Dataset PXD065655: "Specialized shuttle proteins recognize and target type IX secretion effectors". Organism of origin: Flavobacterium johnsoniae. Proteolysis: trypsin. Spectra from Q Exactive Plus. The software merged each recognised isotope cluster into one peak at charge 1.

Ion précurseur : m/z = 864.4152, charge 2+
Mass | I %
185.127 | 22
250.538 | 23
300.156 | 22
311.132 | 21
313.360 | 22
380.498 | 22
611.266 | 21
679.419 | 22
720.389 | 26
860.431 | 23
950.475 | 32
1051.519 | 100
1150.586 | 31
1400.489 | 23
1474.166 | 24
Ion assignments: 720.389 -> y6, 950.475 -> y8, 1051.519 -> y9, 1150.586 -> y10, 185.127 -> b2, 300.156 -> b3
Assignment: LADYDVTTEITTTER
ID confidence: very likely
Modifications: none; Elemental formula: C73H118N18O30; Monoisotopic mass: 1726.8261 Da; Protein: Alpha-1,2-mannosidase, putative (SAMN05444388_12123, A0A1M5VYE6)